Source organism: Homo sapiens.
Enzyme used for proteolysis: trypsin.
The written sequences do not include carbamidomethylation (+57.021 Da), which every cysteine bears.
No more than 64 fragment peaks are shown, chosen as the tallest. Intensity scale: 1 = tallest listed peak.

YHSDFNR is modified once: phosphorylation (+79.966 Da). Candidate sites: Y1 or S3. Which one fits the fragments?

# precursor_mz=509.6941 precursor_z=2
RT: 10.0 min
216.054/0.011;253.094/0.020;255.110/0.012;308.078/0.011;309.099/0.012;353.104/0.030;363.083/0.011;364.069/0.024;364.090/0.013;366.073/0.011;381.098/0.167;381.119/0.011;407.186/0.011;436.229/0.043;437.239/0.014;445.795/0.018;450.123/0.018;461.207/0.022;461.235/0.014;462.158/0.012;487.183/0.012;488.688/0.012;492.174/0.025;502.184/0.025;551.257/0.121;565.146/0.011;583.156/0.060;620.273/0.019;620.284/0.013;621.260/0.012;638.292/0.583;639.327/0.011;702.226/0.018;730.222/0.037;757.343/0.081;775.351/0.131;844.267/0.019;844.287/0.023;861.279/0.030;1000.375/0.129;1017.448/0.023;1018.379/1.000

b2 at 381.098, y5 at 638.292 and y6 at 775.351 can be explained by Y1 but not by S3. The peptide is Y[Phospho]HSDFNR, with the modification on Y1.

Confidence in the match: confident, 99%
Fragment assignments: [(436.229, "y3 +FNR"), (551.257, "y4 +D"), (638.292, "y5 +S"), (775.351, "y6 +H"), (381.098, "b2 +Y[Phospho]H"), (583.156, "b4 +SD"), (730.222, "b5 +F"), (844.267, "b6 +N"), (620.284, "y5-H2O"), (621.260, "y5-NH3"), (757.343, "y6-H2O"), (363.083, "b2-H2O"), (450.123, "b3-H2O"), (565.146, "b4-H2O"), (353.104, "a2"), (702.226, "a5"), (1018.379, "precursor")]